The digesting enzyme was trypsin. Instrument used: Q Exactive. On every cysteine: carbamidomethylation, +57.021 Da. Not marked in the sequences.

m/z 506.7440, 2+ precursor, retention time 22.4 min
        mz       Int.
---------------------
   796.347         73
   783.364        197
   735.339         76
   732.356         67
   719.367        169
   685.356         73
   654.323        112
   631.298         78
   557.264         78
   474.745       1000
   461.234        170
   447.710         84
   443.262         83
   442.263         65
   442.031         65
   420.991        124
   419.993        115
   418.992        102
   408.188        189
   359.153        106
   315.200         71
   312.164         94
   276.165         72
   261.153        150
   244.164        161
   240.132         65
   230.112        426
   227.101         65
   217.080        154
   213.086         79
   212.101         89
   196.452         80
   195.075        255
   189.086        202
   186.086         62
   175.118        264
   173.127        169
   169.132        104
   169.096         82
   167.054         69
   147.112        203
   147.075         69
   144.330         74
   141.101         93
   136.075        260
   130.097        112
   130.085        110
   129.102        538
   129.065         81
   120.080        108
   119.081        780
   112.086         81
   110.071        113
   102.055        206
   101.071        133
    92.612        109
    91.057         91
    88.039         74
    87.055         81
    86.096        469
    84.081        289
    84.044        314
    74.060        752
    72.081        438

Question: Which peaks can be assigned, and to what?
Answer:
- 74.060: a1
- 129.102: y1-H2O
- 72.081: imm. V
- 230.112: b2
- 84.044: imm. E-H2O
- 84.081: imm. K-NH3
- 102.055: imm. E
- 147.112: y1
- 783.364: y6
- 408.188: y3
- 719.367: y6-CH4SO
- 261.153: y2
- 101.071: imm. Q
- 654.323: y5
- 130.085: y1-NH3
- 120.080: imm. F
- 359.153: b3
- 212.101: b2-H2O
- 87.055: imm. N
- 213.086: b2-NH3

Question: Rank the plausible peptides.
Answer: TQEFVM(ox)NK
Certainty: 99%
Next best: none